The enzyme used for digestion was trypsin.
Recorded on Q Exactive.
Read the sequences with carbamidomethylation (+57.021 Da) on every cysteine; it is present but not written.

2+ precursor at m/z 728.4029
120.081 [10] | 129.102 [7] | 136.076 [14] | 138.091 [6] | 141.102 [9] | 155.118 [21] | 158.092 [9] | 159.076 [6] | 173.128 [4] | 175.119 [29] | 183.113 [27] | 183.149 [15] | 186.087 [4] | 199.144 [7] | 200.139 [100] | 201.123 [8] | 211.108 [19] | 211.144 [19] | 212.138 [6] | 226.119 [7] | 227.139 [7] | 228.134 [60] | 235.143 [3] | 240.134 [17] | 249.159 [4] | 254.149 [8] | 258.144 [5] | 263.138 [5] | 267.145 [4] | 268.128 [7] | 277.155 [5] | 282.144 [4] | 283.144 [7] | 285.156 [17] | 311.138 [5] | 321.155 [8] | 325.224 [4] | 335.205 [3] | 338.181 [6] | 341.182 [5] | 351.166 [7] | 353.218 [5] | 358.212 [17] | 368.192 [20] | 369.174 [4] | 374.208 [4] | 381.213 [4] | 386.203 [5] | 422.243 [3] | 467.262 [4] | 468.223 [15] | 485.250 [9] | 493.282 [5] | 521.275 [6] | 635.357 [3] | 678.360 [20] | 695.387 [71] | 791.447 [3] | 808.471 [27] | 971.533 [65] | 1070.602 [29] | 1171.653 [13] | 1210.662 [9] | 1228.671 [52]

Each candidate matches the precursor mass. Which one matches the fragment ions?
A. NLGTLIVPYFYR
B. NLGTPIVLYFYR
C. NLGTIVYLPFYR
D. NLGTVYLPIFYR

Option D, NLGTVYLPIFYR. How many b and y ions does each candidate match? 9 for A, 9 for B, 10 for C and 12 for D.

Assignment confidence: confident
Fragment assignments: a2 200.14; y5 695.39; y7 971.53; b2 228.13; y10 1228.67; y1 175.12; y8 1070.60; y6 808.47; int. TV-H2O 183.11; b4-H2O 368.19; y5-NH3 678.36; b2-NH3 211.11; int. LP 211.14; b3 285.16; int. PIF 358.21; int. GTV-H2O 240.13; y3-NH3 468.22; int. LP-CO 183.15; imm(Y) 136.08; y9 1171.65; imm(F) 120.08; y10-H2O 1210.66; y3 485.25; y1-NH3 158.09; int. TV 201.12; y2-NH3 321.16; int. FY-CO 283.14; b3-NH3 268.13; int. GT 159.08; int. PIFY 521.28; y2 338.18; int. VY 263.14; int. FY 311.14; int. YL 277.16; b4 386.20; int. GTV 258.14; int. TV-CO 173.13; int. YL-CO 249.16; b5-H2O 467.26; int. YLP 374.21; b4-NH3 369.17; b3-H2O 267.15; y6-NH3 791.45; int. VY-CO 235.14